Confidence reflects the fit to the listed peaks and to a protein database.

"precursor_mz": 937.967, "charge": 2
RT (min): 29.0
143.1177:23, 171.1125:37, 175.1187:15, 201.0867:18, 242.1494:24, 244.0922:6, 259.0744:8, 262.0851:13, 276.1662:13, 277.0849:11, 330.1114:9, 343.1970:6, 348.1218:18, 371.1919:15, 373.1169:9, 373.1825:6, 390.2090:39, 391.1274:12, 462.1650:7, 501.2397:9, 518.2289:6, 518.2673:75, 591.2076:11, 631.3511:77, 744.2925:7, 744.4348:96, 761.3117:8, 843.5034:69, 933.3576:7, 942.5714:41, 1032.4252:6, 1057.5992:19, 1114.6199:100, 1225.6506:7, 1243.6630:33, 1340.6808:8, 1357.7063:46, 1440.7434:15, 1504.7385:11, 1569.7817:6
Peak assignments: {"a2": 143.1177, "b2": 171.1125, "y1": 175.1187, "internal AE": 201.0867, "b3": 242.1494, "internal NE": 244.0922, "internal EM[Oxidation]-H2O": 259.0744, "internal M[Oxidation]N": 262.0851, "y2": 276.1662, "internal EM[Oxidation]": 277.0849, "internal AEM[Oxidation]-H2O": 330.1114, "a4": 343.1970, "internal AEM[Oxidation]": 348.1218, "b4": 371.1919, "internal EM[Oxidation]N-H2O": 373.1169, "y3-NH3": 373.1825, "y3": 390.2090, "internal EM[Oxidation]N": 391.1274, "internal AEM[Oxidation]N": 462.1650, "y4-NH3": 501.2397, "b5": 518.2289, "y4": 518.2673, "y5": 631.3511, "b7-NH3": 744.2925, "y6": 744.4348, "b7": 761.3117, "y7": 843.5034, "b9": 933.3576, "y8": 942.5714, "b10": 1032.4252, "y9": 1057.5992, "y10": 1114.6199, "y11-H2O": 1225.6506, "y11": 1243.6630, "y12-NH3": 1340.6808, "y12": 1357.7063, "y13-CH4SO": 1440.7434, "y13": 1504.7385, "y14-CH4SO": 1569.7817}
Rank 1: AVAEM[Oxidation]NEGDVVLLQNTR - confident, 99%
Modifications: oxidation on M5
Elemental formula: C77H131N23O29S
Monoisotopic mass: 1873.9204 Da
Intensity explained: 99%
Taxon: Roseburia intestinalis
Neutral mass: 1873.919 Da

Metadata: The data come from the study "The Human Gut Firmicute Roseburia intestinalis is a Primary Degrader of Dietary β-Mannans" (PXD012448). Sampled organism(s): Roseburia intestinalis L1-82. Protein digestion was performed with trypsin. Instrument and fragmentation method: Q Exactive, HCD.